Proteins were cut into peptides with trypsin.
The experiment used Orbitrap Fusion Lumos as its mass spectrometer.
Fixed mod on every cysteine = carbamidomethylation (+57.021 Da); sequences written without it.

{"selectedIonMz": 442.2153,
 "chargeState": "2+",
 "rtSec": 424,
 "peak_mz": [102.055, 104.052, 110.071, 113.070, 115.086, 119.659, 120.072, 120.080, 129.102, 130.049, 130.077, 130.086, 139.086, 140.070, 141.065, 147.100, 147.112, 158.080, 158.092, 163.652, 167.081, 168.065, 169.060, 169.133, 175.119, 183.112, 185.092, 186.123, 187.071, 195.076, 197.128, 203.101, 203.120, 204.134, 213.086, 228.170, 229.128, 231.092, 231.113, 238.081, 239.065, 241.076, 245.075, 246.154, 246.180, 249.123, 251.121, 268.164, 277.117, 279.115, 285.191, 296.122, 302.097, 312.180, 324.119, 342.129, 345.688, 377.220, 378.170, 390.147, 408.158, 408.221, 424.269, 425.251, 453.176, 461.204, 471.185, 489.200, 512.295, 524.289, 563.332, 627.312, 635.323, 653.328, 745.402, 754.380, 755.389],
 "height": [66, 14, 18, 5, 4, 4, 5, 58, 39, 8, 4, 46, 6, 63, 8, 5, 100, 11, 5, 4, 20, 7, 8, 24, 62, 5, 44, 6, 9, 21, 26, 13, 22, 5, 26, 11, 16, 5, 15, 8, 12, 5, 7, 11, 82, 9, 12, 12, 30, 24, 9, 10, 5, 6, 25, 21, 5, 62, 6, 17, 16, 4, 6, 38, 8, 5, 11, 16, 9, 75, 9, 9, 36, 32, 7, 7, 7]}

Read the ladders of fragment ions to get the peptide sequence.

The uncharged mass of the precursor at m/z 442.2153 (2+) is 882.416 Da.

Starting from water plus a proton (19.018), the y series reads from the C-terminus:
y1 147.112: +128.094 = K
y2 246.180: +99.068 = V
y3 377.220: +131.040 = M
y4 524.289: +147.069 = F
y5 653.328: +129.039 = E
y6 754.380: +101.052 = T
From the last y ion up to MH+: 129.04 = E

Match = ETEFMVK, mass (calc.) = 882.416 Da.

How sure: 0.99
Peak annotations:
ion	m/z
y1 +K	147.112
y2 +V	246.180
y3 +M	377.220
y4 +F	524.289
y5 +E	653.328
y6 +T	754.380
y1-H2O	129.102
y1-NH3	130.086
y2-H2O	228.170
y5-H2O	635.323
b2-H2O	213.086
b3-H2O	342.129
b4-H2O	489.200
a1	102.055
a2	203.101
int EF-CO	249.123
int FM-CO	251.121
int EF	277.117
int FM	279.115
int EFM-H2O	390.147
int EFM	408.158
imm. M	104.052
imm. F	120.080